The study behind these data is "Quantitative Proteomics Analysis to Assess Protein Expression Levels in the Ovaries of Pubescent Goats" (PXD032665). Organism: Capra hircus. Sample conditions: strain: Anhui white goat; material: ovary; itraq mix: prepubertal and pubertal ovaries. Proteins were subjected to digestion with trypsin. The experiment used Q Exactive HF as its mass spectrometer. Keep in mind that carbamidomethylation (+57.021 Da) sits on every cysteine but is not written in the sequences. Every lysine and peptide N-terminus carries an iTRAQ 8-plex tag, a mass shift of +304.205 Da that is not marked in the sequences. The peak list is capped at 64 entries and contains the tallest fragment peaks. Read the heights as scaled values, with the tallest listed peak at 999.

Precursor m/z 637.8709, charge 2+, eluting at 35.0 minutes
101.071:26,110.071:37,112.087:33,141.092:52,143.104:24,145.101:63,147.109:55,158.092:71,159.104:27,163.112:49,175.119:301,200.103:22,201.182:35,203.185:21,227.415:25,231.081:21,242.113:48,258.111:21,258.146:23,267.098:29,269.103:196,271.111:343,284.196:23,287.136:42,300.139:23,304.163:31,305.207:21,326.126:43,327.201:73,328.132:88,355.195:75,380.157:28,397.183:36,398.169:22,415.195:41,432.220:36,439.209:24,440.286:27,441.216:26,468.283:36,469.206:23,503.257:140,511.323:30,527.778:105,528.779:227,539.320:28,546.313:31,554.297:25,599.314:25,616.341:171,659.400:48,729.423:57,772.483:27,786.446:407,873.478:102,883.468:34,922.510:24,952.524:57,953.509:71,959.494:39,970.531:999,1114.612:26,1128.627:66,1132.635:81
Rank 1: PSGLLAQER (0.99)
Calculated mass: 1273.7297 Da
Error: -1.9 ppm
Matched intensity: 32%
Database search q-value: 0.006
Neutral mass: 1273.727 Da
Ions assigned:
  101.07 Imm-Q
  112.09 Imm-R-NH3
  158.09 y1-NH3
  175.12 y1
  258.15 int(SGL)
  284.20 int(GLL)
  287.14 y2-NH3
  304.16 y2
  415.20 y3-NH3
  432.22 y3
  503.26 y4
  546.31 b3
  599.31 y5-NH3
  616.34 y5
  659.40 b4
  729.42 y6
  772.48 b5
  786.45 y7
  873.48 y8